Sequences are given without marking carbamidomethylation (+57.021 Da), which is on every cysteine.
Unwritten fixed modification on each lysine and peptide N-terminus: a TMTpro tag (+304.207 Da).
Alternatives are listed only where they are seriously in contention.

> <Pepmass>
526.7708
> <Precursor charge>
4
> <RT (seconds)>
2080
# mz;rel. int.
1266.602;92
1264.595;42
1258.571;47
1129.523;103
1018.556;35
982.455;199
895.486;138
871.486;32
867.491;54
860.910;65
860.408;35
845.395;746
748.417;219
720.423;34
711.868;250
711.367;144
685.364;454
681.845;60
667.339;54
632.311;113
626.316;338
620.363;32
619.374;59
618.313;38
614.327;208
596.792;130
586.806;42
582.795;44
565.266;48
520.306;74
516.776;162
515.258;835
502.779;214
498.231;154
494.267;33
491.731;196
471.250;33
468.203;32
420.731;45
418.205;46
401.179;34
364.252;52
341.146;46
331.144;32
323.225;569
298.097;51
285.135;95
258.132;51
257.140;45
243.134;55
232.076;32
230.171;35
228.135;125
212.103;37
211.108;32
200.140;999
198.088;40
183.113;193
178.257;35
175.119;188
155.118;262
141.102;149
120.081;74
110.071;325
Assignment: NIGASVEFHCAVPNER
Match confidence: 99%
Precursor mass error: +2.3 ppm; Intensity explained: 44%; Bonds covered: 9 of 15; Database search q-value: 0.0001; Protein: Basement membrane-specific heparan sulfate proteoglycan core protein (Hspg2, Q05793); Residues: 2733-2748; Precursor neutral mass: 2103.054 Da; Order taken from the database: N1-V6, N14-E15
Marked peaks: 175.119 [y1] | 418.205 [y3] | 515.258 [y4] | 258.132 [y4++] | 614.327 [y5] | 685.364 [y6] | 845.395 [y7] | 982.455 [y8] | 491.731 [y8++] | 1129.523 [y9] | 565.266 [y9++] | 1258.571 [y10] | 401.179 [y3-NH3] | 498.231 [y4-NH3] | 212.103 [int. PN] | 232.076 [int. CA] | 257.140 [int. FH-CO] | 285.135 [int. FH] | 298.097 [int. HC] | 331.144 [int. CAV] | 341.146 [int. PNE] | 468.203 [int. HCAV] | 110.071 [immonium H] | 120.081 [immonium F]

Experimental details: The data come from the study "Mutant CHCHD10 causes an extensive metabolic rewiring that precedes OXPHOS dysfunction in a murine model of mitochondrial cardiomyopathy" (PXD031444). The sample is from Mus musculus. The sample: material: heart. Digestion was done with trypsin. Fragment spectra were generated by HCD and measured on Orbitrap Fusion Lumos.